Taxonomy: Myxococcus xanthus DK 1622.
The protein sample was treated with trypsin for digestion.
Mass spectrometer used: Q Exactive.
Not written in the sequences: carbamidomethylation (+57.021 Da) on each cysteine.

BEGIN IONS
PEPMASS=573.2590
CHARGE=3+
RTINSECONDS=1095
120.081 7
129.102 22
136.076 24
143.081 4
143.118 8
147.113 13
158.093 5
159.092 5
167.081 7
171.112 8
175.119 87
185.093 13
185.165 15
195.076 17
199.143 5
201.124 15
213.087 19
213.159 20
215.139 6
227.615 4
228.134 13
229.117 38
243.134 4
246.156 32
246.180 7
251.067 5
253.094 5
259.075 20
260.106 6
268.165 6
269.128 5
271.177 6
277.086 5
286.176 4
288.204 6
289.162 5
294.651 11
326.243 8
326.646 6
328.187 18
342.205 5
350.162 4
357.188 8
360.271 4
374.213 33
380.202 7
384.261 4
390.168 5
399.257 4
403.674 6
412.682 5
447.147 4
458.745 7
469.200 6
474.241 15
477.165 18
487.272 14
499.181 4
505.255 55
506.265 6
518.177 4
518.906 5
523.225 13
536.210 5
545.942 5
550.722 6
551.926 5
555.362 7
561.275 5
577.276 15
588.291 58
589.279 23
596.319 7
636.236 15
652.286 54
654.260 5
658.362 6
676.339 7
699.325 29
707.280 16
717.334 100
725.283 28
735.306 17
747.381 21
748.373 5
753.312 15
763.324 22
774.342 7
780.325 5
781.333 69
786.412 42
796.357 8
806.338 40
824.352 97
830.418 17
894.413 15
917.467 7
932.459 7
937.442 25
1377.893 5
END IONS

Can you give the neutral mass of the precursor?
1716.755 Da, found by subtracting 1.00728 from the m/z and multiplying the difference by 3.

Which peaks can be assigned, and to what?
129.102: a2+; 158.093: y1-NH3+; 175.119: y1+; 215.139: internal IE-CO; 243.134: internal IE; 246.156: y2+; 253.094: internal HD; 259.075: internal EM[Oxidation]-H2O; 260.106: internal MQ; 268.165: internal TAI-H2O; 277.086: internal EM[Oxidation]; 286.176: internal TAI; 294.651: y5-CH4SO++; 326.646: y5++; 357.188: y3-NH3+; 374.213: y3+; 390.168: internal IEM[Oxidation]; 403.674: b8-H2O++; 412.682: b8++; 505.255: y4+; 523.225: b5+; 551.926: prec-CH4SO+++; 588.291: y5-CH4SO+; 589.279: y10-H2O++; 652.286: y5+; 717.334: y6-CH4SO+; 735.306: b7-H2O+; 753.312: b7+; 763.324: y6-H2O+; 781.333: y6+; 796.357: a8+; 806.338: b8-H2O+; 824.352: b8+; 830.418: y7-CH4SO+; 894.413: y7+; 937.442: b9+

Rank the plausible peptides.
VGNHDETAIEM[Oxidation]MQAR
Chance of being right: 95%
Not ruled out: nothing close

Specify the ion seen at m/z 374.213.
m/z 374.213 corresponds to y3+, i.e. the last 3 residues (QAR), charge 1+.

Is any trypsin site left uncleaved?
The peptide contains none.

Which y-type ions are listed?
y1, y2, y3, y4, y5, y6 and y7.